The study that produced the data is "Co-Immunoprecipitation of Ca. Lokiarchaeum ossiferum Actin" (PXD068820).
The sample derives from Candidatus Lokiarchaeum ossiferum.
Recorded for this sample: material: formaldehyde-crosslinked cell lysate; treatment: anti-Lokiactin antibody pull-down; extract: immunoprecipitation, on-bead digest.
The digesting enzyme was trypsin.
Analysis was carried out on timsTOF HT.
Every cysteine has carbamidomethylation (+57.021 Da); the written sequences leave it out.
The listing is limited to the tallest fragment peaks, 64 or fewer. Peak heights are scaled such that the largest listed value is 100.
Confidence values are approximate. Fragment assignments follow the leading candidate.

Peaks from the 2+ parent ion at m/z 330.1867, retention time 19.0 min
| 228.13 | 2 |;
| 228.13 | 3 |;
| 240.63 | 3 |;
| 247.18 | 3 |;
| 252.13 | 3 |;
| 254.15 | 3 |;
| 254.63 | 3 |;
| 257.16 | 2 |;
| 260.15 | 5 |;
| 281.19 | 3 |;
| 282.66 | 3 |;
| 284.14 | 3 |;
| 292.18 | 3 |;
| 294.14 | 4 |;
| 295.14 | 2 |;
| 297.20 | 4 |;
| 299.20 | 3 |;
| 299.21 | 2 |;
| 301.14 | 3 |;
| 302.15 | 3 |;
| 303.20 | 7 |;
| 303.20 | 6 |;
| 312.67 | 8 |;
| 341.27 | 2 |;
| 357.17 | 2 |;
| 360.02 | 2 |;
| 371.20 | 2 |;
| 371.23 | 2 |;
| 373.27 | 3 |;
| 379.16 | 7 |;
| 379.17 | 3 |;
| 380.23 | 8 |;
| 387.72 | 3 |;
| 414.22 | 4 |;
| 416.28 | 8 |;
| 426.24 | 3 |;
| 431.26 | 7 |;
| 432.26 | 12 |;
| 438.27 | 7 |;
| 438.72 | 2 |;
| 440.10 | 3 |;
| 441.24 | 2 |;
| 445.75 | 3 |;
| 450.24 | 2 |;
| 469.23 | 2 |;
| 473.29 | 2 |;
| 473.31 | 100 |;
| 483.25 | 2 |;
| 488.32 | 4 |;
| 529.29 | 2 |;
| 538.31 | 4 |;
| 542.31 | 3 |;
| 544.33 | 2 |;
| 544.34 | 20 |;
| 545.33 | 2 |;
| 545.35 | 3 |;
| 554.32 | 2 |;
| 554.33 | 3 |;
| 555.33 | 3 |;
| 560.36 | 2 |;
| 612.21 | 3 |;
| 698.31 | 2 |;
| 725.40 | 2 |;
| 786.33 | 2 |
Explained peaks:
internal-GIG 228.13
y3+ 303.20
b4+ 357.17
y4+ 416.28
y5+ 473.31
y6+ 544.34
Interpretation: DAGIGVK
Match probability: 90%
Mods: none
Mass error: -9.3 ppm
Intensity explained: 42%
Bond coverage: 4 of 6
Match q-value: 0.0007
Protein match: Potassium-transporting ATPase ATP-binding subunit (NEF87_001576, A0ABY6HPD0)
Residues: 581-587